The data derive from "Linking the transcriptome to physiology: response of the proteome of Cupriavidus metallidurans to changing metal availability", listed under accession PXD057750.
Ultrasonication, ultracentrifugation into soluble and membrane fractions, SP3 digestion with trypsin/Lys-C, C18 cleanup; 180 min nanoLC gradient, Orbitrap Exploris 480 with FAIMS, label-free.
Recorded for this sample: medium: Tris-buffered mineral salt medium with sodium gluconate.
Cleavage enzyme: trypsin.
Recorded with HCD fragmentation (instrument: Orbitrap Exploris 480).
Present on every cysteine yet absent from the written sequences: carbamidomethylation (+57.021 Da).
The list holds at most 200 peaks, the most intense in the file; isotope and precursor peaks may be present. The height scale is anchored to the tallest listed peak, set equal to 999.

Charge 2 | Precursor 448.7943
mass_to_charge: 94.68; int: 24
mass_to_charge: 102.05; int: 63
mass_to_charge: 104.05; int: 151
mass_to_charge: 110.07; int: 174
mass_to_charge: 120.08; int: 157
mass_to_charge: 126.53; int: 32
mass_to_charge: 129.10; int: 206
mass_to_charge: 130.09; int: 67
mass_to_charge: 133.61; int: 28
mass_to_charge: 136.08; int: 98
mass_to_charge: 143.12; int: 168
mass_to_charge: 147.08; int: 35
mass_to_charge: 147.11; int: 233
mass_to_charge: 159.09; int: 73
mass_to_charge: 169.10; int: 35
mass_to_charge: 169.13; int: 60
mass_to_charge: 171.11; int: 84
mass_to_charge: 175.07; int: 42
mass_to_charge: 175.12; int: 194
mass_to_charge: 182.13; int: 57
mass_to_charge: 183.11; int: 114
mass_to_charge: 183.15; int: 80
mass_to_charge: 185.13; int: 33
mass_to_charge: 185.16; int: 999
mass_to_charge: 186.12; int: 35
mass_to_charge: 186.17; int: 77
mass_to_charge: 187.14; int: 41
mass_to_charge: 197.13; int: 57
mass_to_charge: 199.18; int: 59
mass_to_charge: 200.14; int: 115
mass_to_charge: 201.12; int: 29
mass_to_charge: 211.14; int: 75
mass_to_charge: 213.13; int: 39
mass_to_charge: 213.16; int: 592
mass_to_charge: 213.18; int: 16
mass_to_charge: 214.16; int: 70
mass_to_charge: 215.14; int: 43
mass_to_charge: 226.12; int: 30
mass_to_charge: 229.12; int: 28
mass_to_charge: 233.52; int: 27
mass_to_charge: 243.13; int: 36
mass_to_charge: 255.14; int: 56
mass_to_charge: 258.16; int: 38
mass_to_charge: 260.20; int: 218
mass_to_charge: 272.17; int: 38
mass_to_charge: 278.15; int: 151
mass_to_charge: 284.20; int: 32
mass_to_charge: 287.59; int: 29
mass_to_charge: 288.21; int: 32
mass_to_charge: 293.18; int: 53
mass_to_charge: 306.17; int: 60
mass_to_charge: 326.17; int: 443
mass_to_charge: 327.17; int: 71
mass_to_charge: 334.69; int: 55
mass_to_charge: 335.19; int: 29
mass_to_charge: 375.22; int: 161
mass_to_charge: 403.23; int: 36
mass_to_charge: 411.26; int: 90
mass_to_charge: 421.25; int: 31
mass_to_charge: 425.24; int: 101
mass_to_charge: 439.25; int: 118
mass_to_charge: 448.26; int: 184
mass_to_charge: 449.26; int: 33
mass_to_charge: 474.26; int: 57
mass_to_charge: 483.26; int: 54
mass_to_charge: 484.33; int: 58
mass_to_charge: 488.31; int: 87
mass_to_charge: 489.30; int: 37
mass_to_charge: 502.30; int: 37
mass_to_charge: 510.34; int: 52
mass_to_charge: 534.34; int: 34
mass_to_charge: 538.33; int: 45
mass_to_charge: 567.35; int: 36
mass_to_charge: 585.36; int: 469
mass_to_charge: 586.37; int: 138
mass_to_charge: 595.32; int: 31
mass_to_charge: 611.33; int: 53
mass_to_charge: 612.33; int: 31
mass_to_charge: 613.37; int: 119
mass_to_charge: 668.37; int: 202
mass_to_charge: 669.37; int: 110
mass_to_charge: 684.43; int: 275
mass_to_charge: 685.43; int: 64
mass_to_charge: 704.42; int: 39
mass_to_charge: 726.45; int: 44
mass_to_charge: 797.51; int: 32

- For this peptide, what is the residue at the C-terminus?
  K = lysine.

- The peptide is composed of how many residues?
  The peptide has 8 residues.

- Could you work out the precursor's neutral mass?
  Applying (m/z − 1.00728) × 2 yields 895.574 Da.

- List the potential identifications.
  1. VIVPLDLK 99%

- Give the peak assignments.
  129.10 = y1-18, 130.09 = y1-17, 147.11 = y1, 169.13 = VP-28 internal, 183.15 = PL-28 internal, 185.16 = a2, 186.17 = a2 M+1, 197.13 = VP internal, 201.12 = LD-28 internal, 211.14 = PL internal, 213.16 = b2, 214.16 = b2 M+1, 229.12 = LD internal, 260.20 = y2, 293.18 = y5^2, 326.17 = PLD internal, 327.17 = PLD internal M+1, 375.22 = y3, 425.24 = VPLD internal, 439.25 = PLDL internal, 488.31 = y4, 567.35 = y5-18, 585.36 = y5, 586.37 = y5 M+1, 684.43 = y6, 685.43 = y6 M+1, 797.51 = y7

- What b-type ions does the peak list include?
  b2.